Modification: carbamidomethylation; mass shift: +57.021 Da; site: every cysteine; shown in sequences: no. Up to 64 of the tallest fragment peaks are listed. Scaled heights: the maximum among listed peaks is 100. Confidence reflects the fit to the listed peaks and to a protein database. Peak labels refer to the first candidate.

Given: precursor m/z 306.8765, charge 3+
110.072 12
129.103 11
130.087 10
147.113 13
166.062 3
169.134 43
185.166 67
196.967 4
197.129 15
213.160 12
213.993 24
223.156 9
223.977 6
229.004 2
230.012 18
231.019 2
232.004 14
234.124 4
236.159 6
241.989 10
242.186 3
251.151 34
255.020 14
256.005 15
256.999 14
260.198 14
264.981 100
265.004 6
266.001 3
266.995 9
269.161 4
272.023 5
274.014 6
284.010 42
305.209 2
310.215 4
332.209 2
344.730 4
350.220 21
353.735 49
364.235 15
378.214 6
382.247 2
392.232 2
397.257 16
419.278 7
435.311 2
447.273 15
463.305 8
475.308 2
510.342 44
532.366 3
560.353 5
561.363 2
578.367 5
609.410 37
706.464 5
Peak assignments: a2 (185.17) | y6^2+ (353.74) | y4 (510.34) | y5 (609.41) | VLH internal (350.22) | y3 (397.26) | LHL internal (364.24) | PVLH internal (447.27) | y2 (260.20) | y1 (147.11) | b2 (213.16) | imm H (110.07) | y1-18 (129.10) | y1-17 (130.09) | VLHL internal (463.31) | y6^3+ (236.16) | y6 (706.46) | b3 (310.22) | y2-18 (242.19) | y5^2+ (305.21)
Sequence: VLPVLHLK
Conf.: high, 99%
Formula: C45H79N11O9; Taxon: Homo sapiens; Precursor neutral mass: 917.608 Da; Stretches of unproven order: V1-L2

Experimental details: The origin of the sample is Homo sapiens. The protein sample was treated with trypsin for digestion. Fragmentation: HCD.